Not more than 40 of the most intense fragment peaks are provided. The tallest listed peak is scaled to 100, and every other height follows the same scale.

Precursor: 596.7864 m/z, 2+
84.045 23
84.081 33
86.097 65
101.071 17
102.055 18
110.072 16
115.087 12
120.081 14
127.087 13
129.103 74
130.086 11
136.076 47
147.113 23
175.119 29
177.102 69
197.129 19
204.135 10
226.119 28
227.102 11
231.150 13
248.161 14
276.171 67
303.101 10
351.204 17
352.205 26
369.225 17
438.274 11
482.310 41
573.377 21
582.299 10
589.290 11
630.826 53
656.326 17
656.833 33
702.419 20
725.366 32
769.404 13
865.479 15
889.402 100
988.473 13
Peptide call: (+57.02)-FVGQDVEGER
Reliability: 35%
Precursor neutral mass: 1191.558 Da
Identified fragments: {"175.119": "y(1)", "589.290": "y(5)", "988.473": "y(9)", "889.402": "b(8)", "177.102": "a(1)", "276.171": "a(2)", "84.045": "immonium E-H2O", "101.071": "immonium Q", "102.055": "immonium E", "120.081": "immonium F"}

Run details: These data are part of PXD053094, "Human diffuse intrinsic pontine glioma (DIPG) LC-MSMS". The sample comes from Homo sapiens. Sample conditions: material: anti-Flag immunoprecipitate from whole-cell lysate; extract: Flag affinity pull-down, SDS-PAGE gel bands. Proteolysis was carried out with trypsin. Tandem mass spectra were obtained on Q Exactive HF by means of HCD fragmentation.